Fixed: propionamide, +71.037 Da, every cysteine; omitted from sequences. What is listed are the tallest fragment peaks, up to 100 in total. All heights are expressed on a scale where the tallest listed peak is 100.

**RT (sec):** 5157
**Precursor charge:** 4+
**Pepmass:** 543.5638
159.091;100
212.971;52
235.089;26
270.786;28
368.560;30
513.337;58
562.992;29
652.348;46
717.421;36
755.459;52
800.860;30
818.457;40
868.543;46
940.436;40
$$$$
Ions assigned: [(159.091, "Imm-W"), (513.337, "b5"), (652.348, "y11^2"), (717.421, "y6"), (755.459, "b7"), (818.457, "y7"), (868.543, "b8")]
Potential peptides:
1) KGLTLIELWEGLTVDDIKK	good, 90%
Molecular formula: C100H167N23O30; Theoretical neutral mass: 2170.2249 Da; Matched intensity: 62%; Cleavages seen: 5 of 18; Protein's organism: Bos taurus; Measured neutral mass: 2170.226 Da; Stretches of unproven order: K1-L5, I6-E7, W9-L12, V14-K19

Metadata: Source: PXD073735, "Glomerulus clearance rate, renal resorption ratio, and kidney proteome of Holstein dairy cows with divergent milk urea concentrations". Material from Bos taurus was analysed. The sample: strain: German Holstein; material: kidney cortex and medulla; medium: total mixed ration, 15% crude protein. Cleavage enzyme: trypsin. Spectra were acquired on Q Exactive HF.